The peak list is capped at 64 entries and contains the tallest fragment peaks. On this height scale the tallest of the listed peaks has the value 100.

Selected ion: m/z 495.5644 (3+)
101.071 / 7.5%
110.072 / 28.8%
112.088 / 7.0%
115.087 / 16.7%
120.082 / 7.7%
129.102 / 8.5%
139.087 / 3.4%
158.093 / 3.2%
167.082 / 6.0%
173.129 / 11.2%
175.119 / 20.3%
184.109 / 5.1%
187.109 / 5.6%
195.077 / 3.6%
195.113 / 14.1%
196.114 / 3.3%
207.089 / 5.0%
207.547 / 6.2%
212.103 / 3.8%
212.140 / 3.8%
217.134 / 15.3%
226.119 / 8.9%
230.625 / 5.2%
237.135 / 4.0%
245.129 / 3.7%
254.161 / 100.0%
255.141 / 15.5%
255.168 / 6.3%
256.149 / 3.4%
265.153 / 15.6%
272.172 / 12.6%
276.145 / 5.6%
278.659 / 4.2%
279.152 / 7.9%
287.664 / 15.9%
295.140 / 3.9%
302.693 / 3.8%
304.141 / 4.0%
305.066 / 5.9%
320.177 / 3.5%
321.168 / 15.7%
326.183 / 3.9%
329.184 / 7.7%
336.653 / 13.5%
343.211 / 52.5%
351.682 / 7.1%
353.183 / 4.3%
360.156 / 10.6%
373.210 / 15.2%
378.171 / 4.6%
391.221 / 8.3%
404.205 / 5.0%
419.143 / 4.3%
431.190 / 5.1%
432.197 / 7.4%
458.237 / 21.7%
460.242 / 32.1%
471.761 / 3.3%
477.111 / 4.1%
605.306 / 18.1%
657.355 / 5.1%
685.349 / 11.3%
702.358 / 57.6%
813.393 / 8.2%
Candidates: {"RPHS(+79.97)PQPFDAPR": 0.99}
Molecular formula: C62H94N21O20P
Calculated mass: 1483.6722 Da
Precursor error: -0.5 ppm
Intensity explained: 67%
Cleavages seen: 8 of 11
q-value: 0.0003
Protein: Zn(2)-C6 fungal-type domain-containing protein (NCU16667, U9WGT4)
Peak assignments: Q immonium (101.071); H immonium (110.072); R-NH3 immonium (112.088); F immonium (120.082); y1-NH3 (158.093); y1 (175.119); b3-H2O 2+ (187.109); b3 2+ (196.114); internal PF-CO (217.134); internal PQ (226.119); b4-H3PO4 2+ (230.625); b2-NH3 (237.135); internal PF (245.129); b2 (254.161); y2 (272.172); b5-H3PO4 2+ (279.152); internal HS(+79.97) (305.066); y3-NH3 (326.183); y3 (343.211); y6 2+ (351.682); internal PFD (360.156); b3-H2O (373.210); b3 (391.221); internal PFDA (431.190); y4 (458.237); b4-H3PO4 (460.242); y5 (605.306); b6-H3PO4 (685.349); y6 (702.358); y7-NH3 (813.393)

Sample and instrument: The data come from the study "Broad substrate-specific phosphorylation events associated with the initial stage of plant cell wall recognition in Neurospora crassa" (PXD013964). Biological source: Neurospora crassa. Conditions of this sample: strain: FGSC 2489; genotype: wild type; medium: Vogel's salts, pre-grown on 2% sucrose; treatment: D-glucose; dose: 2 mM; time: 2 minute; extract: IMAC phosphopeptide enrichment. Protease for the digest: trypsin. Note that the instrument was Q Exactive.